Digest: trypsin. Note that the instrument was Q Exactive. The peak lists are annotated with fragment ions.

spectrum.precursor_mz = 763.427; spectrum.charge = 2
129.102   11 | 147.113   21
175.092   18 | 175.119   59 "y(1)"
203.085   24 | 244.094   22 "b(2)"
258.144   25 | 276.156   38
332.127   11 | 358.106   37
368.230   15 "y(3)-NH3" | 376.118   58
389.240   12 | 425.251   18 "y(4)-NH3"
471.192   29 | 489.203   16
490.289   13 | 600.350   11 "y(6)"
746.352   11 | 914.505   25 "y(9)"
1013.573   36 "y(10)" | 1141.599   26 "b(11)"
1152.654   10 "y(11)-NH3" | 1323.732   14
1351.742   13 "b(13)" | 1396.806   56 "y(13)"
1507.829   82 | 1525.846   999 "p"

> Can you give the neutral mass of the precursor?
Computed: 1524.839 Da. Method: (m/z − 1.00728) × 2.

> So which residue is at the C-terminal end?
Arginine [R].

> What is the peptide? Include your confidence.
ENIRVNSISAGPIR
Estimated probability: 99%

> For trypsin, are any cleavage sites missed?
Yes: after R4 (1 in all).

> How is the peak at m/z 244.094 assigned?
The peak at m/z 244.094 is assigned to b(2), which represents the first 2 residues (EN), charge 1+.

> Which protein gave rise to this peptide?
Enoyl-[acyl-carrier-protein] reductase [NADH] FabI (fabI, P54616), residues 182 to 195.